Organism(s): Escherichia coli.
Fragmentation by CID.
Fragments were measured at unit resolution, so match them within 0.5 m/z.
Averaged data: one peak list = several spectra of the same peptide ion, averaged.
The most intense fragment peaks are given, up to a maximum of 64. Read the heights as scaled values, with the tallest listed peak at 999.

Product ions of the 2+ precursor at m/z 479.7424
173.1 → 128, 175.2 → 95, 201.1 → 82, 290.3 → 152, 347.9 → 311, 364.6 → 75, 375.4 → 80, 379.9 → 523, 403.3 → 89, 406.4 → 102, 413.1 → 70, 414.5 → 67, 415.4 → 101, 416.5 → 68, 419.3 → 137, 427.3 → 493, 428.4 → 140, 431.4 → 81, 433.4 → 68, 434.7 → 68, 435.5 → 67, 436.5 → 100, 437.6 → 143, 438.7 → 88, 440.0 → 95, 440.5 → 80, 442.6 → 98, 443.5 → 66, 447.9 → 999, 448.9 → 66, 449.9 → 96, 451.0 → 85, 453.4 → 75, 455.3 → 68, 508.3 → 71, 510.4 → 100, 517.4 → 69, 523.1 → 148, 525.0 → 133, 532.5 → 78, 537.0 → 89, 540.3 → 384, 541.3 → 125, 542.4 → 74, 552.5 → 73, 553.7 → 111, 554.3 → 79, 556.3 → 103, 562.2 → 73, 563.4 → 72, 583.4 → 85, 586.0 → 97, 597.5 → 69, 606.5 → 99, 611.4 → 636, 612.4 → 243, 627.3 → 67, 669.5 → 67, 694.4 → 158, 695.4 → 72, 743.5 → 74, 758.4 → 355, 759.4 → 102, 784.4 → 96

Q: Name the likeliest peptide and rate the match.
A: SLM(ox)ALHDR, 0.99

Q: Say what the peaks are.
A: 173.1 -> a2 | 175.2 -> y1 | 201.1 -> b2 | 290.3 -> y2 | 379.9 -> y6^2 | 419.3 -> b4 | 427.3 -> y3 | 428.4 -> y3 M+1 | 436.5 -> y7^2 | 540.3 -> y4 | 541.3 -> y4 M+1 | 611.4 -> y5 | 612.4 -> y5 M+1 | 669.5 -> b6 | 758.4 -> y6 | 759.4 -> y6 M+1 | 784.4 -> b7

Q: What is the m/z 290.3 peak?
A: Peak at m/z 290.3, assigned y2: the last 2 residues (DR), charge 1+.